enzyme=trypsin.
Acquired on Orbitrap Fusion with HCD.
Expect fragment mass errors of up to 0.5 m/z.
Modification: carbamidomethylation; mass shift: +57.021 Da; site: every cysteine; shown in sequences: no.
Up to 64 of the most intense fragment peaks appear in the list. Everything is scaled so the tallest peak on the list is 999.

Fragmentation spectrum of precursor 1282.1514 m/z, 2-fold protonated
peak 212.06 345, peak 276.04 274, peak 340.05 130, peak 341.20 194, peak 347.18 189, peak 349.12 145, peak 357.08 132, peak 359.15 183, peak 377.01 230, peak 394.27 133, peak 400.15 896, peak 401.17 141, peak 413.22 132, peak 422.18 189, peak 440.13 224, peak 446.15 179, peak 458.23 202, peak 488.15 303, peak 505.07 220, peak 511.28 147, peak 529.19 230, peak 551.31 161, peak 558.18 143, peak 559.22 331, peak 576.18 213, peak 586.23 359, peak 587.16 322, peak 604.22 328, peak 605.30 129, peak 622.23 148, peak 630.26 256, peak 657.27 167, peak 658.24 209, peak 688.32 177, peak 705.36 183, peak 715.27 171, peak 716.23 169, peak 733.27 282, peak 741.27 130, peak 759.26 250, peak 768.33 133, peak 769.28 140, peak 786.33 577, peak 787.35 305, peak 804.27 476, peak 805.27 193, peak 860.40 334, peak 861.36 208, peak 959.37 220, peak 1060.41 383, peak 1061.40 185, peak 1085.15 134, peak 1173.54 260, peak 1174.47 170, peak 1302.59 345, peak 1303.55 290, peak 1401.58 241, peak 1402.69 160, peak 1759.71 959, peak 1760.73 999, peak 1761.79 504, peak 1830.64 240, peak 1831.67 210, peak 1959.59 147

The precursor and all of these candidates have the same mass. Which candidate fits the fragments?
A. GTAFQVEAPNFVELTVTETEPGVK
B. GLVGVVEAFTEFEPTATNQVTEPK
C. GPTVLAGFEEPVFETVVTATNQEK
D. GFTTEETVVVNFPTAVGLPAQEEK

A, sequence GTAFQVEAPNFVELTVTETEPGVK. Series b and y, matched ions: 18 for A, 1 for B, 2 for C and 3 for D.

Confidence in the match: 0.99
Peak annotations:
- 212.06: b(3)-H2O
- 349.12: a(4)
- 359.15: b(4)-H2O
- 377.01: b(4)
- 400.15: y(4)
- 401.17: y(4) isotope
- 488.15: b(5)-NH3
- 505.07: b(5)
- 511.28: y(5)-H2O
- 529.19: y(5)
- 576.18: a(6)
- 586.23: b(6)-H2O
- 604.22: b(6)
- 605.30: b(6) isotope
- 630.26: y(6)
- 715.27: b(7)-H2O
- 733.27: b(7)
- 741.27: y(7)-H2O
- 759.26: y(7)
- 786.33: b(8)-H2O
- 787.35: b(8)-H2O isotope
- 804.27: b(8)
- 805.27: b(8) isotope
- 860.40: y(8)
- 861.36: y(8) isotope
- 959.37: y(9)
- 1060.41: y(10)
- 1061.40: y(10) isotope
- 1085.15: y(20)-H2O 2+
- 1173.54: y(11)
- 1174.47: y(11) isotope
- 1302.59: y(12)
- 1303.55: y(12) isotope
- 1401.58: y(13)
- 1402.69: y(13) isotope
- 1759.71: y(16)
- 1760.73: y(16) isotope